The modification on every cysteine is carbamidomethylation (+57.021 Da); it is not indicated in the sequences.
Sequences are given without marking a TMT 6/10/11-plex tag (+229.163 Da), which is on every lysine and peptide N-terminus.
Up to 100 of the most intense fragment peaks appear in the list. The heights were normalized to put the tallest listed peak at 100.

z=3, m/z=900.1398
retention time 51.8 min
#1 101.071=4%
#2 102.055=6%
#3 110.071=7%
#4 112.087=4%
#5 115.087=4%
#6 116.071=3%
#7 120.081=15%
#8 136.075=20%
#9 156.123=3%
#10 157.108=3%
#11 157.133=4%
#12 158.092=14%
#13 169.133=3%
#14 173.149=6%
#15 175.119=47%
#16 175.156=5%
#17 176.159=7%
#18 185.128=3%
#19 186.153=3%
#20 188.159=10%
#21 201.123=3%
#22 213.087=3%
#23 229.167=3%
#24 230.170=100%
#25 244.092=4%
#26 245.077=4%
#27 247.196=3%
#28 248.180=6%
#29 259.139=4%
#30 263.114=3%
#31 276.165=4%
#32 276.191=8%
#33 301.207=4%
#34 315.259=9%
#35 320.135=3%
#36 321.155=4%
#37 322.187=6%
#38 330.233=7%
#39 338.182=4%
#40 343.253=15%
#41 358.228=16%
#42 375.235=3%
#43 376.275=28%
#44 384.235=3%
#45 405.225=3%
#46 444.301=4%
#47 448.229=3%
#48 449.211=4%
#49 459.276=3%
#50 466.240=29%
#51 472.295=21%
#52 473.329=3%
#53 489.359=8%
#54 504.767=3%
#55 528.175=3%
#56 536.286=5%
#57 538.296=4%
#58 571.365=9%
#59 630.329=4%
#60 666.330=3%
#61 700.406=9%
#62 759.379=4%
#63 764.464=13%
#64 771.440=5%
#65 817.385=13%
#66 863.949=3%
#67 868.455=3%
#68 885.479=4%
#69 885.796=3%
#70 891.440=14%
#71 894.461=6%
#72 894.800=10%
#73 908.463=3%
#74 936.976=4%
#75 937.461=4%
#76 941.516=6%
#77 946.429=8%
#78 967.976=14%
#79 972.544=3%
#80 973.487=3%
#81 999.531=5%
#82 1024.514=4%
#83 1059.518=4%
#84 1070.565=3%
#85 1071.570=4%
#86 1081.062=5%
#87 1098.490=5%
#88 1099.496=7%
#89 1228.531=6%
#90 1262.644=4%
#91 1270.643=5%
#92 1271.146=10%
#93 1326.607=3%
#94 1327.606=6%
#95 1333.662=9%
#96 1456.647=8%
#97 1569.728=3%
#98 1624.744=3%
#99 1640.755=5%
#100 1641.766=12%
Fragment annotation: 175.119 -> y1 | 276.165 -> y2 | 375.235 -> y3 | 538.296 -> y4 | 764.464 -> y6 | 941.516 -> y14^2 | 358.228 -> b1 | 459.276 -> b2 | 817.385 -> b5 | 946.429 -> b6 | 1059.518 -> b7 | 967.976 -> b13^2 | 1024.514 -> b14^2 | 1081.062 -> b15^2 | 1262.644 -> b18^2 | 157.108 -> y1-H2O | 158.092 -> y1-NH3 | 259.139 -> y2-NH3 | 330.233 -> a1 | 894.461 -> precursor-NH3^3 | 101.071 -> Imm-Q | 102.055 -> Imm-E | 112.087 -> Imm-R-NH3 | 136.075 -> Imm-Y | 230.170 -> cleaved tag | 894.800 -> precursor-NH3^3 isotope
Suggested sequence: QTNEDELSVCKGDIIYVTR
Certainty: 99%
Molecular formula: C110[13C]8H194N28[15N]2O39S
Share of listed intensity explained: 42%
Backbone bonds with an ion: 11 of 18
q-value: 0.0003
Species: Mus musculus
Stretches of unproven order: N3-D5, S8-D13

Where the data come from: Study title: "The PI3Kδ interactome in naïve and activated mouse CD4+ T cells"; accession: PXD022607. Source species: Mus musculus. Experimental condition: material: CD4+ T cell blasts; extract: streptavidin affinity purification; mixed: p110δ-AviTag vs control pull-down, unstimulated vs TCR-stimulated. For digestion, trypsin was used. Precursors were fragmented using HCD; instrument: Q Exactive Plus.